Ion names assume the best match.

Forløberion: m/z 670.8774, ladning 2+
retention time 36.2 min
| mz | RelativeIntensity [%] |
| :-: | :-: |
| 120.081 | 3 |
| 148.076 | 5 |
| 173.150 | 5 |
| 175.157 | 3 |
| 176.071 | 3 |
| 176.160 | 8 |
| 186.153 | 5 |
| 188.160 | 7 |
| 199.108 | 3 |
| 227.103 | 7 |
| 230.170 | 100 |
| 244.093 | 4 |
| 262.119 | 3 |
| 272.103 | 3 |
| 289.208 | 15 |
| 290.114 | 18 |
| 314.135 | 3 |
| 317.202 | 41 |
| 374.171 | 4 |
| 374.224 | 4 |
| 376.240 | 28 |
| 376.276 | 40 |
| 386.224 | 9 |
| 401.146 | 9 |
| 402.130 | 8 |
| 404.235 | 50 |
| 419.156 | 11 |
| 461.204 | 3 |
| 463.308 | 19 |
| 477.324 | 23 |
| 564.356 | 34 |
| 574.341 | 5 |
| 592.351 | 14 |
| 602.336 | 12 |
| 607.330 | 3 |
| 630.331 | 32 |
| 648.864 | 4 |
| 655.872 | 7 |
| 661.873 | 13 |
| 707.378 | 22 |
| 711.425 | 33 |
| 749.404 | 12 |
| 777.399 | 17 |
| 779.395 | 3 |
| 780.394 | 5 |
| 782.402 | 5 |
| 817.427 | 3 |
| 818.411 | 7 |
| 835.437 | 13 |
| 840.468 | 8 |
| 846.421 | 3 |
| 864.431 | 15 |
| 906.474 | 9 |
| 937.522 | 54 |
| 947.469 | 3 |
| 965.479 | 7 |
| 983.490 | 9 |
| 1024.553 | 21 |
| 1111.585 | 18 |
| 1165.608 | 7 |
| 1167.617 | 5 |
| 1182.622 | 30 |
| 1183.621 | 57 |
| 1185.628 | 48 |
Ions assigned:
| m/z | ion |
|---|---|
| 376.276 | y1+ |
| 477.324 | y2+ |
| 564.356 | y3+ |
| 711.425 | y4+ |
| 840.468 | y5+ |
| 937.522 | y6+ |
| 1024.553 | y7+ |
| 317.202 | b1+ |
| 404.235 | b2+ |
| 630.331 | b4+ |
| 777.399 | b5+ |
| 864.431 | b6+ |
| 965.479 | b7+ |
| 386.224 | b2-H2O+ |
| 846.421 | b6-H2O+ |
| 947.469 | b7-H2O+ |
| 289.208 | a1+ |
| 376.240 | a2+ |
| 602.336 | a4+ |
| 749.404 | a5+ |
| 661.873 | parent-H2O++ |
| 199.108 | internal PE-CO |
| 227.103 | internal PE |
| 314.135 | internal SPE |
| 374.171 | internal PEF |
| 461.204 | internal SPEF |
| 120.081 | F immonium |
| 230.170 | intact tag |
Assignment: [+229.1629]-SSPEFSTK[+229.1629] (confidence 99%)
PTMs: a TMT 6/10/11-plex tag on the N-terminus and a TMT 6/10/11-plex tag on K8; Chemical formula: C54[13C]8H99N11[15N]2O19; Calculated monoisotopic mass: 1339.7389 Da; Precursor error: +1.0 ppm; Bond coverage: 7 of 7; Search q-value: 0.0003; Species: Drosophila melanogaster

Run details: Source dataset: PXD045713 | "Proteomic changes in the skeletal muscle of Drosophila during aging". The analysed material came from Drosophila melanogaster. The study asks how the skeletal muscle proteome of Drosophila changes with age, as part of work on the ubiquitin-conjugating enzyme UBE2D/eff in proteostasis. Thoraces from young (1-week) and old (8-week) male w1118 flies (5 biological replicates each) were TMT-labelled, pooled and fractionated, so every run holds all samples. The sample: run type: fraction series; strain: w1118; material: thorax (skeletal muscle), male; mixed conditions: age 1 week and 8 weeks; fraction: 15. Proteolysis: trypsin. Instrument: Orbitrap Fusion (fragmentation by HCD).